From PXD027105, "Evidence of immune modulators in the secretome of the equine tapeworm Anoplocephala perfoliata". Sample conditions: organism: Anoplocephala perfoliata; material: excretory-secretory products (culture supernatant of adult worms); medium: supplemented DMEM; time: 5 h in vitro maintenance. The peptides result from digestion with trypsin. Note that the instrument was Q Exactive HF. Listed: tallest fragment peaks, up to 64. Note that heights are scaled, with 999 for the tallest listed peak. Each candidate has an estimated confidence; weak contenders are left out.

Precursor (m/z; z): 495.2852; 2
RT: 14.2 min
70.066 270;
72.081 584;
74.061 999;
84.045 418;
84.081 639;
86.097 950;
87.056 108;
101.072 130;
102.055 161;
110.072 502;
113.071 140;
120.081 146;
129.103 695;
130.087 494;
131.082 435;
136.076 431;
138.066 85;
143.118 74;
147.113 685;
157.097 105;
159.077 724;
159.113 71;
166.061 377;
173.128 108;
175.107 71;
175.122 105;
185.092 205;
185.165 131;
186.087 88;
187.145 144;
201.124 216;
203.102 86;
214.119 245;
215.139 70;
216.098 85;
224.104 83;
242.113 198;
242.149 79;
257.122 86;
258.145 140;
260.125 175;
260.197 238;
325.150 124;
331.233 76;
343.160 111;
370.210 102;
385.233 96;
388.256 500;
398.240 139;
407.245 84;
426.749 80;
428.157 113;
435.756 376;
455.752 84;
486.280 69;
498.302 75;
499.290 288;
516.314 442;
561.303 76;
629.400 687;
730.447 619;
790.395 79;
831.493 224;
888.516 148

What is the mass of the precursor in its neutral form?
988.556 Da, found by subtracting 1.00728 from the m/z and multiplying the difference by 2.

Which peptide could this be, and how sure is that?
TGTTLQGALK
Reliability: 0.99

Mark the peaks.
y1	147.113
y2	260.197
y3	331.233
y4	388.256
y5	516.314
y6	629.400
y7	730.447
y8	831.493
y9	888.516
b2	159.077
b3	260.125
y1-H2O	129.103
y1-NH3	130.087
y5-NH3	499.290
y8-H2O²⁺	407.245
y9-H2O²⁺	435.756
b3-H2O	242.113
b4-H2O	343.160
a1	74.061
a2	131.082
precursor-H2O²⁺	486.280
internal TT-CO	175.107
internal TT-H2O	185.092
internal QG	186.087
internal TL-CO	187.145
internal TT	203.102
internal TL	215.139
internal LQ	242.149
internal LQGA	370.210
immonium Q-NH3	84.045
immonium K-NH3	84.081
immonium L/I	86.097
immonium Q	101.072

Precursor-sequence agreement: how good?
The computed m/z is 495.2849; the error is therefore +0.5 ppm.

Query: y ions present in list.
y1, y2, y3, y4, y5, y6, y7, y8 and y9.

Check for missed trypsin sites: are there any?
None present.